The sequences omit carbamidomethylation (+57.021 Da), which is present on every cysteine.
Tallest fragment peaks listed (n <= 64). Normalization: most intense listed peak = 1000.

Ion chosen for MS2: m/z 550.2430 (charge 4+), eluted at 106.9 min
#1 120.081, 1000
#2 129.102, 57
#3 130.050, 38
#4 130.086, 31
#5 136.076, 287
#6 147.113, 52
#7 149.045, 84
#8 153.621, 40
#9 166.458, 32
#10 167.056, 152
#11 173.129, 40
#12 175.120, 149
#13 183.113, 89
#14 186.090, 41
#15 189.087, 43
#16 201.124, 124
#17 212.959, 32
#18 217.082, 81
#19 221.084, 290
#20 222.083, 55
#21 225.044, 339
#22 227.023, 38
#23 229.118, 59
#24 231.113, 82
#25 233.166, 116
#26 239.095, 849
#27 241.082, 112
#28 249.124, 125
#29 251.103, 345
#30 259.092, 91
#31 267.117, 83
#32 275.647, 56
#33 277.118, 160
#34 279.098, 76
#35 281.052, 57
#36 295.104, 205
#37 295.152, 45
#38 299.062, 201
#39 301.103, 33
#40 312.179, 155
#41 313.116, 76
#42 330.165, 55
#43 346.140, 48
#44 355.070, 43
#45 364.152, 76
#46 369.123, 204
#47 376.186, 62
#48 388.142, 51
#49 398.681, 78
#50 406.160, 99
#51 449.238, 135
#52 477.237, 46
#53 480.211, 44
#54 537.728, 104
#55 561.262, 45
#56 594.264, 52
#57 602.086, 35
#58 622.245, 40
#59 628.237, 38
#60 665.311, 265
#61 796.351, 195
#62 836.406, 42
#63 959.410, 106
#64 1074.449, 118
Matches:
1. ISEFEEEFLDYMDTHHR (99%)
Monoisotopic mass: 2196.9422 Da
Precursor mass error: +0.3 ppm
Bonds covered: 12 of 16
Identified fragments: 120.081 -> imm F | 136.076 -> imm Y | 173.129 -> a2 | 175.120 -> y1 | 183.113 -> b2-H2O | 201.124 -> b2 | 275.647 -> y4²⁺ | 295.152 -> y2-NH3 | 312.179 -> y2 | 330.165 -> b3 | 346.140 -> int. SEF-H2O | 364.152 -> int. SEF | 376.186 -> int. FLD | 398.681 -> y6²⁺ | 406.160 -> int. EFE | 449.238 -> y3 | 477.237 -> b4 | 480.211 -> y7²⁺ | 537.728 -> y8²⁺ | 594.264 -> y9²⁺ | 665.311 -> y5 | 796.351 -> y6 | 959.410 -> y7 | 1074.449 -> y8

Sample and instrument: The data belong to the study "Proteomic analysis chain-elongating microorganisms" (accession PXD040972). Experimental condition: organism: Clostridium kluyveri-dominated enrichment culture; material: cell pellet; medium: mineral medium. The digesting enzyme was trypsin. Setup: Q Exactive, HCD.